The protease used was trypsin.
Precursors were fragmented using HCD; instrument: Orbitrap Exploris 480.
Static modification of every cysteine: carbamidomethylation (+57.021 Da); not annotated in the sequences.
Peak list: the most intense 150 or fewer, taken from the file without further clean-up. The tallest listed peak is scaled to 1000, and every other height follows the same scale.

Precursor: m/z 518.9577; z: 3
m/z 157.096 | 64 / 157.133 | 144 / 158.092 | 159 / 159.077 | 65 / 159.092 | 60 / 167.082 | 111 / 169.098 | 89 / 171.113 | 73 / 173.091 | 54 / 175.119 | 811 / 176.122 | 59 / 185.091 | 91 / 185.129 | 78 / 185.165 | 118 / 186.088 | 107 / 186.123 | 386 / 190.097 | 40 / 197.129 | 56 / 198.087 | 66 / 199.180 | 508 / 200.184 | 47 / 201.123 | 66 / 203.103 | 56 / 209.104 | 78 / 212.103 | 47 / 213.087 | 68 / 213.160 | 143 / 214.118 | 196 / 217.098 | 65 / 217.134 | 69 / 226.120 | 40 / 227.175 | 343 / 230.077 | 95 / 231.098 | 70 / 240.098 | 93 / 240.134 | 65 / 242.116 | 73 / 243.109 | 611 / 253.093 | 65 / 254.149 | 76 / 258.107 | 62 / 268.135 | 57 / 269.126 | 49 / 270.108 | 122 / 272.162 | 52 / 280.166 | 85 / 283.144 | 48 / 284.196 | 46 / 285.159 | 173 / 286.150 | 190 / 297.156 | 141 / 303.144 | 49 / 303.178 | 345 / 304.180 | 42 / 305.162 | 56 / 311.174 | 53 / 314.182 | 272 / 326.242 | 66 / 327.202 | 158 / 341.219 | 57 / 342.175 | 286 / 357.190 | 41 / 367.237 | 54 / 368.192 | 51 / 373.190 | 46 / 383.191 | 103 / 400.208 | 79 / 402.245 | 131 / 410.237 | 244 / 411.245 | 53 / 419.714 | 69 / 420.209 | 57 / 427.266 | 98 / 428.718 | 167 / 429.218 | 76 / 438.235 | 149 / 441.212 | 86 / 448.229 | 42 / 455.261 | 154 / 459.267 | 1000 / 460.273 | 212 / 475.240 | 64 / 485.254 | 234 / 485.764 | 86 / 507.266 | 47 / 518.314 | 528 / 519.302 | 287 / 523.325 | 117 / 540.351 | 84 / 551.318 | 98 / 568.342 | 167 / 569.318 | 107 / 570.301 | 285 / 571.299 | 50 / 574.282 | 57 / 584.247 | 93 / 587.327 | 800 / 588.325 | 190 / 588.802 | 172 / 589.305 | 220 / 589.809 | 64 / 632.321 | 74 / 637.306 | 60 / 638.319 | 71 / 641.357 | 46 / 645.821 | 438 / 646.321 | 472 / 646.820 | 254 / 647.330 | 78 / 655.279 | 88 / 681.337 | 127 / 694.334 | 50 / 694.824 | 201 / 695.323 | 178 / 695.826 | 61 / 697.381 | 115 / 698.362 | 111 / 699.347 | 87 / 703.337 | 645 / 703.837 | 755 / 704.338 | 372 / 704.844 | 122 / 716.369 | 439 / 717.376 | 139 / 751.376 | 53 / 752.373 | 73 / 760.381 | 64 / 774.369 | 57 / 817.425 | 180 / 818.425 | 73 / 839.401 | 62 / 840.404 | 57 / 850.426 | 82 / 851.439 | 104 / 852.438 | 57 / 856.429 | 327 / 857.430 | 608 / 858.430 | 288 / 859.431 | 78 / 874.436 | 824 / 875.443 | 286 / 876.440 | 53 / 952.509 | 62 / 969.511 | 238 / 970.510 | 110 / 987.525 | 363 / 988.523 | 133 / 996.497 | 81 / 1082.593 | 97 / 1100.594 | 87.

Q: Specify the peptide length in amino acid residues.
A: Length: 15 residues.

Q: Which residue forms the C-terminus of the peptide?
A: It is arginine (R).

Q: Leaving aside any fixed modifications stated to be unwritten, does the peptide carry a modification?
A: No modifications to list.

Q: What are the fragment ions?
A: internal-GV 157.096; y1-NH3 158.092; internal-GT 159.077; internal-LG 171.113; y1 175.119; y1 isotope 176.122; internal-VL-CO 185.165; internal-AN 186.088; internal-NV-CO 186.123; internal-LL-CO 199.180; internal-LL-CO isotope 200.184; internal-TE-CO 203.103; internal-TE-H2O 213.087; internal-VL 213.160; internal-NV 214.118; internal-LL 227.175; internal-TE 231.098; internal-EQ-H2O 240.098; b3 243.109; internal-LGT-H2O 254.149; internal-EQ 258.107; internal-LGT 272.162; internal-LLG 284.196; y2-NH3 286.150; y2 303.178; y2 isotope 304.180; a4 314.182; internal-VLL 326.242; internal-NVL 327.202; b4 342.175; y7-H2O 2+ 400.208; y3 402.245; a5 427.266; y8-H2O 2+ 428.718; y8-H2O 2+ isotope 429.218; b5-NH3 438.235; b5 455.261; y4 459.267; y4 isotope 460.273; y9-H2O 2+ 485.254; a6 540.351; b6-NH3 551.318; b6 568.342; y5-NH3 570.301; y5-NH3 isotope 571.299; y5 587.327; y5 isotope 588.325; y6-H2O 698.362; y6-NH3 699.347; y6 716.369; y6 isotope 717.376; y8-H2O 856.429; y8 874.436; y8 isotope 875.443; y8 2nd isotope 876.440; y9-H2O 969.511; y9-H2O isotope 970.510; y9 987.525; y9 isotope 988.523; y10-H2O 1082.593; y10 1100.594

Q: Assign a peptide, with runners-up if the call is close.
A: GANVLLLGTEQGVQR
Assignment confidence: confident

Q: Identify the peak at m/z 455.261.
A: The ion b5 accounts for m/z 455.261: the first 5 residues (GANVL), charge 1+.